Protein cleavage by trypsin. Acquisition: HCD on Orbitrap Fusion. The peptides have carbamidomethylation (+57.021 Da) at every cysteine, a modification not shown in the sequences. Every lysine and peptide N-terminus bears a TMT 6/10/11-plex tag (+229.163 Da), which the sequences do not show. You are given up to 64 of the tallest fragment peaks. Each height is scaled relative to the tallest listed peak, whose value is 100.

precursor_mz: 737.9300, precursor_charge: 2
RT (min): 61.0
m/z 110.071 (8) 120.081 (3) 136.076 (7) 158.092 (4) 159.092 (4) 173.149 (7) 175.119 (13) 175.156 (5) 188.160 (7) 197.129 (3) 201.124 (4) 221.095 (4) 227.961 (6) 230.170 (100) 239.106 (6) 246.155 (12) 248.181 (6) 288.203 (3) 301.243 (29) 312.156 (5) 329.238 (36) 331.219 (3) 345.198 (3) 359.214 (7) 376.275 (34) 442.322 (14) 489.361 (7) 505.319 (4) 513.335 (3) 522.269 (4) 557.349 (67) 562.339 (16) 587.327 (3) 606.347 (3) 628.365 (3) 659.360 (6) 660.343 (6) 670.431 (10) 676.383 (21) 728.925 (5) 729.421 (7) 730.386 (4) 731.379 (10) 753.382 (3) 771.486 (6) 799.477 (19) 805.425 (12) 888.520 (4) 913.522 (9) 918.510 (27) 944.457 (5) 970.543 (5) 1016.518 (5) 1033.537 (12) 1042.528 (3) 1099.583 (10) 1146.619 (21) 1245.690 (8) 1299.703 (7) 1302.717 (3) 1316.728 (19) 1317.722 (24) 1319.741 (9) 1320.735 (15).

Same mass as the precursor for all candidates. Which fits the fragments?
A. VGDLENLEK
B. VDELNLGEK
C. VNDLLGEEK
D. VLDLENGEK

D (VLDLENGEK). Matched b and y ions by option: 6 for A, 8 for B, 6 for C and 16 for D.

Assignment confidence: 0.99
Peaks accounted for: 376.275 y1, 505.319 y2, 562.339 y3, 676.383 y4, 805.425 y5, 918.510 y6, 1033.537 y7, 1146.619 y8, 329.238 b1, 442.322 b2, 557.349 b3, 670.431 b4, 799.477 b5, 913.522 b6, 970.543 b7, 1099.583 b8, 659.360 y4-NH3, 1016.518 y7-NH3, 301.243 a1, 771.486 a5, 728.925 prec-H2O(2+), 729.421 prec-NH3(2+), 230.170 whole tag